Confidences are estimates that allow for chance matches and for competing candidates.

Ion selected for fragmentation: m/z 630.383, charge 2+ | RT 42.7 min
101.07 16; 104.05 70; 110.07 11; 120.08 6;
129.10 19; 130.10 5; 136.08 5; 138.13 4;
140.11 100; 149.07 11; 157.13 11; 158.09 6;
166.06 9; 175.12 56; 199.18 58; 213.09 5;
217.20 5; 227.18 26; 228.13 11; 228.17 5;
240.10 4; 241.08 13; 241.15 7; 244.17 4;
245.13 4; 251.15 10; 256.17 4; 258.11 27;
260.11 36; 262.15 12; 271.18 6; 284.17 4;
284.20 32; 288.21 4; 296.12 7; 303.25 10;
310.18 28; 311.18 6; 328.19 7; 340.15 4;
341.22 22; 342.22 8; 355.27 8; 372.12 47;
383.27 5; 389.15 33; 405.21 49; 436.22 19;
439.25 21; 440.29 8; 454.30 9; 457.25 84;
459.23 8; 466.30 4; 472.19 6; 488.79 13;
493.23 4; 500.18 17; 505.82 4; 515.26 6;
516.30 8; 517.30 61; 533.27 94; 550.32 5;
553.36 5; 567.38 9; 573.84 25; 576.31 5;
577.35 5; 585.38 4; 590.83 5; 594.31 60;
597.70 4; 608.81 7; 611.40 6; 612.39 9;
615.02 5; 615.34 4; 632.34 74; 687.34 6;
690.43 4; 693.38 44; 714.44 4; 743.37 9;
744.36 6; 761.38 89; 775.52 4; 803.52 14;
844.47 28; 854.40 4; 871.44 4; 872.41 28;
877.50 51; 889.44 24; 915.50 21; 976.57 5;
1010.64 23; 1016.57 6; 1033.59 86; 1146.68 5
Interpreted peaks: 175.12 = y_1 +R | 457.25 = y_4 +PGQ | 594.31 = y_5 +H | 693.38 = y_6 +V | 877.50 = y_7 +K(+56.03) | 439.25 = y_7++ | 976.57 = y_8 +V | 488.79 = y_8++ | 1033.59 = y_9 +G | 517.30 = y_9++ | 1146.68 = y_10 +I | 573.84 = y_10++ | 227.18 = b_2 +II | 284.20 = b_3 +G | 383.27 = b_4 +V | 803.52 = b_7 +K(+56.03)VH | 158.09 = y_1-NH3 | 1016.57 = y_9-NH3 | 199.18 = a_2 | 355.27 = a_4 | 775.52 = a_7 | 341.22 = int GVK(+56.03) | 440.29 = int GVK(+56.03)V | 454.30 = int IGVK(+56.03) | 101.07 = imm Q | 110.07 = imm H
Candidate: IIGVK(+56.03)VHPGQR
Chance of being right: 0.90
Modified residues: propionylation on K5; Share of listed intensity explained: 39%; Protein's organism: Homo sapiens; Neutral mass: 1258.751 Da; Order not fixed by the main ion series: P8-Q10

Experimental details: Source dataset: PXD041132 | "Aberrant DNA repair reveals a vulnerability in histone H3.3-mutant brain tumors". Sample origin: Homo sapiens. Sample details: strain: U2OS; material: cells (histone gel bands from total extract). The digestion used trypsin. MS/MS on Q Exactive HF, fragmentation by HCD.